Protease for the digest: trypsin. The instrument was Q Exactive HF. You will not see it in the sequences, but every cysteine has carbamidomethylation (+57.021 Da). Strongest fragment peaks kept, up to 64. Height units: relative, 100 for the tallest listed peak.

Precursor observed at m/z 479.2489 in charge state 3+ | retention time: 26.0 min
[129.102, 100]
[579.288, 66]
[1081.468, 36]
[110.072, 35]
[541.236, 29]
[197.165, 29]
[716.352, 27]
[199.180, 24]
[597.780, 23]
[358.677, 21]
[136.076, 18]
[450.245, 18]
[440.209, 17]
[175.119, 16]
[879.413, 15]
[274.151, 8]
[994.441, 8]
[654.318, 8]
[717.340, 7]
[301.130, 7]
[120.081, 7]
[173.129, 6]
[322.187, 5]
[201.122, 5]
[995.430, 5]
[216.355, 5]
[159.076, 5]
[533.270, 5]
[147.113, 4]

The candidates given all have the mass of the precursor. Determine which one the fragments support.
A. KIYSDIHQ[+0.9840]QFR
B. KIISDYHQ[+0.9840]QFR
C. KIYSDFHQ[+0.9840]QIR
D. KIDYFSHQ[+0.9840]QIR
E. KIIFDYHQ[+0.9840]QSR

Candidate B. b and y ion matches: 8 for A, 13 for B, 3 for C, 3 for D and 5 for E.

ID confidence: probable, 95%
Annotation: 110.072 imm. H; 120.081 imm. F; 136.076 imm. Y; 173.129 internal IS-CO; 175.119 y1+; 201.122 internal IS; 301.130 internal YH; 322.187 y2+; 358.677 y5++; 440.209 y6++; 450.245 y3+; 541.236 y8++; 579.288 y4+; 597.780 y9++; 654.318 y10++; 716.352 y5+; 879.413 y6+; 994.441 y7+; 1081.468 y8+